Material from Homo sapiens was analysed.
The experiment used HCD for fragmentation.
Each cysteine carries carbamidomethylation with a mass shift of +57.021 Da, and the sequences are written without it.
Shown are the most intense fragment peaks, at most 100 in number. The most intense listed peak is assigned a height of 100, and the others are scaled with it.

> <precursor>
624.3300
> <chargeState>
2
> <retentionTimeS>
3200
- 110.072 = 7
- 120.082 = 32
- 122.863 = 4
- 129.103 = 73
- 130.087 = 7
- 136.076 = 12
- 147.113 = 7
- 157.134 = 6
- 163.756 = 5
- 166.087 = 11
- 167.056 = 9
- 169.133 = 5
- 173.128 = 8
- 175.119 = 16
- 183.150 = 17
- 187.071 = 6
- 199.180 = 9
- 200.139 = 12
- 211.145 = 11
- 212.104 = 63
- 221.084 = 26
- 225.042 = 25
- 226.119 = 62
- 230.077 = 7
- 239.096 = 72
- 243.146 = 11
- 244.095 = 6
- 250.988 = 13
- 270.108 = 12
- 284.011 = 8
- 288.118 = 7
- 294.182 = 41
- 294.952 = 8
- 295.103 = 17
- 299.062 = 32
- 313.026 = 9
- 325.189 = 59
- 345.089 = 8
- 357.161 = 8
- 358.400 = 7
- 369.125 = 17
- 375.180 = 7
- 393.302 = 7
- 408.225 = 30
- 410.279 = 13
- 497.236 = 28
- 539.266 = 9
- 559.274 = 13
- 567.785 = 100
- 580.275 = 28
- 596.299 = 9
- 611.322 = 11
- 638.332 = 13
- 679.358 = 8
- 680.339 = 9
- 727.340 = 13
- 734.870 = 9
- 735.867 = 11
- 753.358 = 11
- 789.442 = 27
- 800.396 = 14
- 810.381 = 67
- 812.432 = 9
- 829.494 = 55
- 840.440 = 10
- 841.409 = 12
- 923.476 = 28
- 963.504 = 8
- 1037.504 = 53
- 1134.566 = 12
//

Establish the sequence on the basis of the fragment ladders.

Precursor at m/z 624.3300 and 2+, hence neutral mass 1246.645 Da.

In the y series, reading runs from the C-terminus and begins at water plus a proton (19.018):
y1 166.087: +147.069 = F
y2 294.182: +128.095 = K
y3 408.225: +114.043 = N
y4 539.266: +131.041 = M
y5 638.332: +99.066 = V
y6 753.358: +115.026 = maybe D
y7 810.381: +57.023 = G
y8 923.476: +113.095 = L/I
y9 1037.504: +114.028 = N
y10 1134.566: +97.062 = P
Mass difference, last y ion to MH+: 113.09 = L/I

Reading from the N-terminal end, the b series starts at a proton (1.007):
b2 211.145: +210.138 = a gap consistent with L/I + P
b3 325.189: +114.044 = N
b? 840.440: +515.251 = unidentified residues
Spacing between the final b ion and MH+ minus water: 389.20 = unidentified residues

What the steps support is LPNLG<115.026>VMNKF; they leave the rest open. I and L are not distinguished.

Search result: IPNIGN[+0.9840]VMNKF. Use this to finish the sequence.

N[+0.9840] accounts for the 115.026 gap (calc. 115.027).
Its calculated mass is 1246.638 Da, and the precursor gives 1246.645.

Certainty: 0.99
Matched peaks: immonium F at 120.08, y1 at 166.09, a2 at 183.15, b2 at 211.15, y2 at 294.18, b3 at 325.19, y3 at 408.23, internal PNIGN[+0.9840] at 497.24, y4 at 539.27, y10-NH3²⁺ at 559.27, y10²⁺ at 567.79, y5 at 638.33, y6 at 753.36, y7 at 810.38, a8 at 812.43, b8 at 840.44, y8 at 923.48, y9 at 1037.50, y10 at 1134.57